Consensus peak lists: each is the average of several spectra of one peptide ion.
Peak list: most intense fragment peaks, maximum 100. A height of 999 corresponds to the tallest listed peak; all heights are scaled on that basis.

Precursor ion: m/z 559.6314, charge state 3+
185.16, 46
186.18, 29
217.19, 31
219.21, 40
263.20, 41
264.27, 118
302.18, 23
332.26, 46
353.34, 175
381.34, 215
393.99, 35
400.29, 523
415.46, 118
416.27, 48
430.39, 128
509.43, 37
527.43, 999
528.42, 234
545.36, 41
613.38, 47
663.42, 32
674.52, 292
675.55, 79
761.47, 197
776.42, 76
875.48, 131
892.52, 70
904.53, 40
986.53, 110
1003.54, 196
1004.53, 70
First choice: VYHVFDNQFPVAIK
P(correct): 0.99
Other contenders: none close
Mods: none | Calculated mass: 1675.8722 Da | Intensity explained: 79%
Identified fragments: 527.43 (y5), 400.29 (b3), 674.52 (y6), 528.42 (y5 M+1), 381.34 (b6²⁺), 761.47 (b6), 1003.54 (b8), 875.48 (b7), 430.39 (y4), 264.27 (y5²⁺), 986.53 (b8-NH3), 675.55 (y6 M+1), 1004.53 (b8 M+1), 263.20 (b2), 509.43 (y5-H2O)

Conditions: The sample analysed here came from Zea mays. These are HCD spectra. Fragments were measured at unit resolution, so match them within 0.5 m/z.